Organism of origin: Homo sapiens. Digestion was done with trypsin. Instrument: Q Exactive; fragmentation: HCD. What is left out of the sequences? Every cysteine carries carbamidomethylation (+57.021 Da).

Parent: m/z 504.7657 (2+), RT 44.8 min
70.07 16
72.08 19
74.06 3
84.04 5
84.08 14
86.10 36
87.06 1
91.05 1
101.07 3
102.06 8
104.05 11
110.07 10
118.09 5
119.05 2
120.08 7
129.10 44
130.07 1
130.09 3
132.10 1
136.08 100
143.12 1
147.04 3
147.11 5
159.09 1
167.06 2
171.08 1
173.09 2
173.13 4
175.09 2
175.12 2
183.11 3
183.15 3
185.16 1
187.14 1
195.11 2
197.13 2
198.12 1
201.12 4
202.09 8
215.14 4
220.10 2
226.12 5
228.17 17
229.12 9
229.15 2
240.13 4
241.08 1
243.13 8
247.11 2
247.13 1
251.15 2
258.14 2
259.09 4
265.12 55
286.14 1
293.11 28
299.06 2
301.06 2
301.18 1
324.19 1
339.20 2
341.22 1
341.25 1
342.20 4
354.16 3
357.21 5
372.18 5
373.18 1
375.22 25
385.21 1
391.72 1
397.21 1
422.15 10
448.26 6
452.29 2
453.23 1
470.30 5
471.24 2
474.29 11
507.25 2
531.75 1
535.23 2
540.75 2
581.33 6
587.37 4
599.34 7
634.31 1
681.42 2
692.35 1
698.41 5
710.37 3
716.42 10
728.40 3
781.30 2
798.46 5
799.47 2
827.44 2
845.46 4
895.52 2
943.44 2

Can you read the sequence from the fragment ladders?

With a charge of 2+, the precursor at m/z 504.7657 amounts to 1007.517 Da as a neutral molecule.

y-ion ladder, read starting at the C-terminus, from H2O plus a proton (19.018):
y1 118.09: +99.07 = V
y2 247.13: +129.04 = E
y3 375.22: +128.09 = K
y4 474.29: +99.07 = V
y5 587.37: +113.08 = L/I
y6 716.42: +129.05 = E
y7 845.46: +129.04 = E
The last y ion falls 163.06 short of MH+, which corresponds to Y

b ladder, starting at 1.007 for a proton, read from the N-terminus:
b2 293.11: +292.10 = perhaps E + Y (order unknown)
b3 422.15: +129.04 = E
b5 634.31: +212.16 = perhaps L/I + V (order unknown)
Going from the last b ion to the whole peptide (MH+ minus water): 356.20 = residues left unassigned

The peptide in the match is YEEIVKEV, at 1007.518 Da by calculation. The steps do not tell L from I, so the letters chosen there are not shown by the ladders.

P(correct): 0.99
What each peak is: 118.09 is y1; 247.13 is y2; 375.22 is y3; 474.29 is y4; 587.37 is y5; 716.42 is y6; 845.46 is y7; 293.11 is b2; 422.15 is b3; 634.31 is b5; 229.12 is y2-18; 357.21 is y3-18; 698.41 is y6-18; 265.12 is a2; 215.14 is internal-EI-28; 228.17 is internal-VK; 240.13 is internal-KE-18; 241.08 is internal-EE-18; 243.13 is internal-EI; 258.14 is internal-KE; 259.09 is internal-EE; 324.19 is internal-EIV-18; 341.25 is internal-IVK; 342.20 is internal-EIV; 354.16 is internal-EEI-18; 372.18 is internal-EEI; 470.30 is internal-EIVK; 471.24 is internal-EEIV; 72.08 is imm. V; 84.04 is imm. E-18; 84.08 is imm. K-17; 86.10 is imm. L/I; 102.06 is imm. E; 136.08 is imm. Y